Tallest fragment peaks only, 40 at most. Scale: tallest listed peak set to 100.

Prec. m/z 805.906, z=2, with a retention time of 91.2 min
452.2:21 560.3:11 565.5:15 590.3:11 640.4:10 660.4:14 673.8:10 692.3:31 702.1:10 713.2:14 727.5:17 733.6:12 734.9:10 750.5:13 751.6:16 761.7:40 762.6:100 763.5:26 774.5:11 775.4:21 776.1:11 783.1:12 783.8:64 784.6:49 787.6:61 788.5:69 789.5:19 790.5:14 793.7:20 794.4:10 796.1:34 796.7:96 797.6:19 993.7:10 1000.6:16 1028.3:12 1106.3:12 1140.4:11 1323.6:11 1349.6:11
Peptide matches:
1) C[Carbamidomethyl]AAPC[Carbamidomethyl]PLPALGR[Label:13C(6)]C[Carbamidomethyl]R[Label:13C(6)] [low]
Peaks accounted for:
| m/z | ion |
|---|---|
| 560.3 | y4 or b5 |
| 727.5 | y6-NH3 |
| 796.7 | p-H2O 2+ |

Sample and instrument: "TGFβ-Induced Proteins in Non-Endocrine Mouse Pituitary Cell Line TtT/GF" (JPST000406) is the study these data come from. Sample origin: Mus musculus. The sample: strain: TtT/GF; material: cultured cells; silac mix: vehicle (light) and TGFβ (heavy); fraction: fraction 8. The digestion used trypsin. The peptides were measured on LTQ Orbitrap. Fragments were measured at unit resolution, so match them within 0.5 m/z.